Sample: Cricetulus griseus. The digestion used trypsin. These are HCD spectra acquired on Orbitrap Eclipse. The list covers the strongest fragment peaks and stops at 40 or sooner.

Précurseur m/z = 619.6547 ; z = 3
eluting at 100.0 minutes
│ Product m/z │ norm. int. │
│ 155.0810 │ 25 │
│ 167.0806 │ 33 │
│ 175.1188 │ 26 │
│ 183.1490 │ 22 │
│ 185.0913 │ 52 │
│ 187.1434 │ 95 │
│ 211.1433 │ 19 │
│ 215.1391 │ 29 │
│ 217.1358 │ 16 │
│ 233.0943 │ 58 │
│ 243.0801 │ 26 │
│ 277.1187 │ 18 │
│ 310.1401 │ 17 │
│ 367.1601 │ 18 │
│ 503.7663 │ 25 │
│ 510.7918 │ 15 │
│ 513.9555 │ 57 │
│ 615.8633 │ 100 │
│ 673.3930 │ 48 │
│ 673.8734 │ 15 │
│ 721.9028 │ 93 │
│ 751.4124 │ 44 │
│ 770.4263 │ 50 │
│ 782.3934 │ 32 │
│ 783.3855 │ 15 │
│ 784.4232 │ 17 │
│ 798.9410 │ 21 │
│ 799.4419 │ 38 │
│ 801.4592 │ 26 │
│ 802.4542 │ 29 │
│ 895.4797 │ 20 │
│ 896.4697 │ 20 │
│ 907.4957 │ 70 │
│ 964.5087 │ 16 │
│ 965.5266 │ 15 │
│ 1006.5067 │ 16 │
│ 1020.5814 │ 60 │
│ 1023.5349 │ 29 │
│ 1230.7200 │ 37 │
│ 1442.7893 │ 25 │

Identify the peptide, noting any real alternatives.
EMGPPDPILGVTEAFKR, 0.99

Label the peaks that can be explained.
  155.0810 GP internal
  175.1188 y1+
  183.1490 PI-CO internal
  211.1433 PI internal
  233.0943 a2+
  243.0801 b2-H2O+
  310.1401 PPD internal
  367.1601 GPPD internal
  510.7918 y9++
  513.9555 y14+++
  615.8633 y11++
  721.9028 y13++
  751.4124 y6+
  770.4263 y14++
  798.9410 y15++
  799.4419 y15++ isotope
  907.4957 y8+
  1020.5814 y9+
  1230.7200 y11+
  1442.7893 y13+